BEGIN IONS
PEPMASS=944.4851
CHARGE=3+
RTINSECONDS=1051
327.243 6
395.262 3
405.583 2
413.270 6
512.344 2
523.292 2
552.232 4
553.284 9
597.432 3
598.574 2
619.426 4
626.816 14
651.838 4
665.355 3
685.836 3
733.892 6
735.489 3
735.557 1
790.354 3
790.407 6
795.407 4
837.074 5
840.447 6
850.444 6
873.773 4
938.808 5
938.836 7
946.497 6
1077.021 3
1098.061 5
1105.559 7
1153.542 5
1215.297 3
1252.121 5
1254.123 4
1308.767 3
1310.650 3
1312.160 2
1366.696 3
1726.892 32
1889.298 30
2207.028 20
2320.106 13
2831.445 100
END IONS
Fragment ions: 395.262 is b_4-H2O; 413.270 is b_4; 512.344 is b_5; 523.292 is y_5; 553.284 is y_11(2+); 626.816 is y_12(2+); 665.355 is y_7; 790.407 is b_16(2+); 873.773 is y_26(3+); 938.808 is p-NH3(3+); 1105.559 is y_11; 1366.696 is y_27(2+); 1726.892 is b_17; 2207.028 is y_22; 2320.106 is y_23; 2831.445 is p
Rank 1: VLLSVLGNHQGAGFAN[+0.9840]FPSQQAASAFAK
Match confidence: 40%
Also possible: VLLSVLGN[+0.9840]HQGAGFANFPSQQAASAFAK [35%]; VLLSVLGNHQ[+0.9840]GAGFANFPSQQAASAFAK [10%]
Neutral mass: 2830.433 Da

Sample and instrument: The protease used was trypsin. Data were collected with CID fragmentation on timsTOF Pro.